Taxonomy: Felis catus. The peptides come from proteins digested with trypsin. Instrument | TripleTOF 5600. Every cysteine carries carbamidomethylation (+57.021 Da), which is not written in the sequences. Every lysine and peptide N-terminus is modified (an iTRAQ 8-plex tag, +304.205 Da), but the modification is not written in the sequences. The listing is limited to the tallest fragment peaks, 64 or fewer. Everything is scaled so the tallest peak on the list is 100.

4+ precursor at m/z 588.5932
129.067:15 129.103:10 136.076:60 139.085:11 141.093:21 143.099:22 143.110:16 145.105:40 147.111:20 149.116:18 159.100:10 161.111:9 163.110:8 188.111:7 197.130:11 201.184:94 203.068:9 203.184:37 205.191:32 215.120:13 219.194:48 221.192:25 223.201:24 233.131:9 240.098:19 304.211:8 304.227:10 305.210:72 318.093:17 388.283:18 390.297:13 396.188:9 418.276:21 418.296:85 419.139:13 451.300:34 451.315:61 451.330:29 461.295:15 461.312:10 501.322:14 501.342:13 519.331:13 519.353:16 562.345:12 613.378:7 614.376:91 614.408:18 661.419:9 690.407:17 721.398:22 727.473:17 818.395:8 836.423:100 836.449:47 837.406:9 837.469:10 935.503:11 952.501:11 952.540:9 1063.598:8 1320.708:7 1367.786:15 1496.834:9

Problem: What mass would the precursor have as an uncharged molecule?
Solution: First m/z − 1.00728, then × 4: 2350.344 Da.

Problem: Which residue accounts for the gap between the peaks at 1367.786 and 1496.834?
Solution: The distance between the peaks is 129.048, which fits the residue mass of glutamate (E), 129.043.

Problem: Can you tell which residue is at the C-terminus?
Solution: Lysine (K).

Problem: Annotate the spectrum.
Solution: 451.315 y(1) | 614.376 y(2) | 727.473 y(3) | 418.296 b(1) | 519.353 b(2) | 721.398 b(4) | 836.423 b(5) | 935.503 b(6) | 1367.786 b(7) | 1496.834 b(8) | 501.342 b(2)-18 | 390.297 a(1) | 318.093 internal SDD | 419.139 internal TSDD | 661.419 internal VKE | 690.407 internal KEQ | 136.076 imm(Y) | 305.210 intact tag

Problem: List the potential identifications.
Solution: LTSDDVKEQIYK
Certainty: confident